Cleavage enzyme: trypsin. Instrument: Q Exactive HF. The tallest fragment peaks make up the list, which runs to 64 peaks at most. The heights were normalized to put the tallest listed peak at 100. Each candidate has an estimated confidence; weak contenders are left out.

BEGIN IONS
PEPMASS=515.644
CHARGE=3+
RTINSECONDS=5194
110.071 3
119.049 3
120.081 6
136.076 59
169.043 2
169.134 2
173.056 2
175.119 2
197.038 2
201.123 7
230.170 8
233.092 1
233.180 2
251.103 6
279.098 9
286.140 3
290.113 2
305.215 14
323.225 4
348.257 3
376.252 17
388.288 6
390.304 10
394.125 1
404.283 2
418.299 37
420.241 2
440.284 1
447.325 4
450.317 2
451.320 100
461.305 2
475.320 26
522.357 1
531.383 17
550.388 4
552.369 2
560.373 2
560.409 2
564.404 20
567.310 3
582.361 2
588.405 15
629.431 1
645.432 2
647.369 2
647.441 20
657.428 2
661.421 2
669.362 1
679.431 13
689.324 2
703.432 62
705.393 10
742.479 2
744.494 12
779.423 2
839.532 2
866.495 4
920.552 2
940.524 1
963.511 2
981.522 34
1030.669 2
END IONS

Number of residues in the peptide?
Residues: 8.

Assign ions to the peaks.
136.08 -> immonium Y, 173.06 -> GD internal, 251.10 -> DY-CO internal, 279.10 -> DY internal, 286.14 -> LGD internal, 305.22 -> intact tag, 390.30 -> a(1), 394.13 -> DYD internal, 418.30 -> b(1), 451.32 -> y(1), 531.38 -> b(2), 560.41 -> a(3), 564.40 -> y(2), 588.41 -> b(3), 661.42 -> y(3)-H2O, 679.43 -> y(3), 703.43 -> b(4), 866.50 -> b(5), 963.51 -> b(6)-H2O, 981.52 -> b(6)

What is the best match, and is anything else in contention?
[+304.2071]-ILGDYDIK[+304.2071]
Confidence in the match: firm
Also possible: none

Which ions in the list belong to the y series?
y1, y2 and y3.

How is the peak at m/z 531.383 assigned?
The peak at m/z 531.383 belongs to b(2), i.e. the first 2 residues (IL), charge 1+.